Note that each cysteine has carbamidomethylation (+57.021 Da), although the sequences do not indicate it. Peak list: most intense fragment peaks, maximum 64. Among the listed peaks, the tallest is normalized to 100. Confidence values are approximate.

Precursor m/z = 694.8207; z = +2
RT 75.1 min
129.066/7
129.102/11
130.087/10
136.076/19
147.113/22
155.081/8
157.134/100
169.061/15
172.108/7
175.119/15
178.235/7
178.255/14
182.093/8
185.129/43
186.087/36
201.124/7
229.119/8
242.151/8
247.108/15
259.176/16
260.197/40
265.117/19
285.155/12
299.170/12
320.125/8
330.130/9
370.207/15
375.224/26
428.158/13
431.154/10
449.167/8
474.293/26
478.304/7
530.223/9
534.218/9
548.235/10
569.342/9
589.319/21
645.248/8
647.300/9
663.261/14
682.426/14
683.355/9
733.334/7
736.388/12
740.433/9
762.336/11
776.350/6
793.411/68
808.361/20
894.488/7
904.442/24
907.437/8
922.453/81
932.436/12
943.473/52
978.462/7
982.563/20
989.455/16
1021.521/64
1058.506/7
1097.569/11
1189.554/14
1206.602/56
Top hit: QAMDPYYTLMR [0.90]
Theoretical neutral mass: 1387.6264 Da; Error: +0.3 ppm; Bonds covered: 5 of 10; Neutral mass: 1387.627 Da; Residues the ladder does not order: Q1-A2, P5-Y6, Y7-M10
Peak assignments: y7 943.473, imm Y 136.076, y1 175.119, y9 1189.554, b4-H2O 428.158, y5 683.355, b2-H2O 182.093, a2 172.108, y8 1058.506

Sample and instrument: The sample originates from Moorella thermoacetica ATCC 39073. Conditions of this sample: strain: ATCC 39073. Digestion: trypsin. Data were collected with HCD fragmentation on Orbitrap Fusion Lumos.